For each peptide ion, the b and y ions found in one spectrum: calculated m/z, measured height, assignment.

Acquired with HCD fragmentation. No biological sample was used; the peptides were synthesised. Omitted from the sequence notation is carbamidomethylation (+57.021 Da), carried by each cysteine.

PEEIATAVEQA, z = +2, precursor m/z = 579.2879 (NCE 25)
218.114 | 91 (y2)
227.103 | 13 (b2)
347.156 | 39 (y3)
356.145 | 46 (b3)
446.225 | 13 (y4)
469.229 | 52 (b4)
517.262 | 24 (y5)
540.266 | 45 (b5)
618.309 | 10 (y6)
641.314 | 54 (b6)
712.351 | 100 (b7)
811.420 | 72 (b8)
940.462 | 30 (b9)

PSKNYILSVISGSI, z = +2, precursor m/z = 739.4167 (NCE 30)
132.102 | 55 (y1)
185.092 | 18 (b2)
219.134 | 86 (y2)
276.155 | 34 (y3)
313.187 | 19 (b3)
363.187 | 52 (y4)
452.250 | 42 (b8++)
476.271 | 42 (y5)
590.293 | 29 (b5)
703.377 | 49 (b6)
816.461 | 73 (b7)
903.493 | 67 (b8)
1002.562 | 100 (b9)
1115.646 | 53 (b10)
1202.678 | 24 (b11)

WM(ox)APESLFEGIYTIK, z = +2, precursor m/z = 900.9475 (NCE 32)
147.113 | 10 (y1)
260.197 | 8 (y2)
334.122 | 89 (b2)
361.245 | 14 (y3)
405.159 | 43 (b3)
524.308 | 24 (y4)
637.392 | 4 (y5)
694.413 | 31 (y6)
698.872 | 24 (y12++)
734.390 | 8 (y13++)
823.456 | 20 (y7)
831.371 | 7 (b7)
970.524 | 39 (y8)
1083.609 | 16 (y9)
1164.503 | 2 (b10)
1170.641 | 30 (y10)
1277.587 | 2 (b11)
1299.683 | 11 (y11)
1396.736 | 100 (y12)
1467.773 | 62 (y13)
1614.808 | 4 (y14)

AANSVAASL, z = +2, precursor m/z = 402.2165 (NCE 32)
132.102 | 100 (y1)
143.081 | 29 (b2)
219.134 | 83 (y2)
257.124 | 12 (b3)
344.156 | 17 (b4)
443.225 | 9 (b5)
514.262 | 5 (b6)

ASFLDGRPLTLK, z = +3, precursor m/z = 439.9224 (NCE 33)
147.113 | 86 (y1)
159.076 | 53 (b2)
260.197 | 32 (y2)
306.145 | 4 (b3)
361.245 | 13 (y3)
392.756 | 95 (y7++)
450.269 | 70 (y8++)
474.329 | 1 (y4)
506.811 | 100 (y9++)
571.381 | 13 (y5)
580.345 | 69 (y10++)
623.861 | 39 (y11++)
727.482 | 1 (y6)
784.504 | 25 (y7)
899.531 | 55 (y8)
1012.615 | 24 (y9)

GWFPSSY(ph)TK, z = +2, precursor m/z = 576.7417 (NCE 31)
147.113 | 7 (y1)
244.108 | 80 (b2)
248.160 | 1 (y2)
381.657 | 36 (y6++)
391.176 | 4 (b3)
455.191 | 12 (y7++)
491.190 | 5 (y3)
578.222 | 9 (y4)
665.254 | 20 (y5)
762.307 | 100 (y6)
909.375 | 21 (y7)

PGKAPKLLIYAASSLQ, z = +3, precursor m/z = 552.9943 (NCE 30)
147.076 | 100 (y1)
155.081 | 1 (b2)
260.160 | 12 (y2)
283.176 | 6 (b3)
354.214 | 8 (b4)
403.268 | 3 (b8++)
459.810 | 6 (b9++)
541.342 | 10 (b10++)
576.861 | 27 (b11++)
579.361 | 1 (b6)
612.379 | 33 (b12++)
655.895 | 11 (b13++)
692.445 | 2 (b7)
699.411 | 11 (b14++)
755.953 | 4 (b15++)
805.529 | 4 (b8)
918.614 | 7 (b9)
1081.677 | 3 (b10)
1152.714 | 2 (b11)
1223.751 | 1 (b12)

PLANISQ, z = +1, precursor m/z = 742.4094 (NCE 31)
211.144 | 23 (b2)
234.108 | 28 (y2)
282.181 | 28 (b3)
396.224 | 100 (b4)
509.308 | 47 (b5)
596.340 | 11 (b6)

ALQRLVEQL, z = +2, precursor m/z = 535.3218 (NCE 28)
132.102 | 13 (y1)
185.128 | 19 (b2)
235.148 | 4 (b4++)
260.160 | 14 (y2)
341.224 | 6 (b6++)
405.745 | 15 (b7++)
469.288 | 12 (b4)
469.775 | 8 (b8++)
582.372 | 20 (b5)
681.441 | 91 (b6)
757.457 | 5 (y6)
810.483 | 100 (b7)
885.515 | 28 (y7)
938.542 | 43 (b8)

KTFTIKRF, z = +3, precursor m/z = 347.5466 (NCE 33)
230.150 | 1 (b2)
282.187 | 5 (y4++)
322.187 | 20 (y2)
332.711 | 20 (y5++)
377.218 | 2 (b3)
406.245 | 13 (y6++)
450.282 | 80 (y3)
456.769 | 8 (y7++)
478.266 | 2 (b4)
563.366 | 49 (y4)
664.414 | 100 (y5)
811.482 | 9 (y6)

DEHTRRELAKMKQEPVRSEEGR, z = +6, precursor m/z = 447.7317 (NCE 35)
175.119 | 6 (y1)
232.140 | 15 (y2)
245.077 | 2 (b2)
308.814 | 2 (b7+++)
310.498 | 11 (y8+++)
361.183 | 7 (y3)
367.183 | 8 (y6++)
370.188 | 1 (b9+++)
396.199 | 2 (y10+++)
412.886 | 1 (b10+++)
416.717 | 17 (y7++)
438.897 | 3 (y11+++)
462.718 | 3 (b7++)
465.244 | 100 (y8++)
499.265 | 5 (b12+++)
519.260 | 3 (b8++)
525.275 | 2 (y13+++)
529.765 | 17 (y9++)
541.951 | 3 (b13+++)
554.778 | 4 (b9++)
577.258 | 6 (y5)
584.965 | 2 (b14+++)
593.794 | 12 (y10++)
618.826 | 6 (b10++)
657.842 | 3 (y11++)
684.346 | 1 (b11++)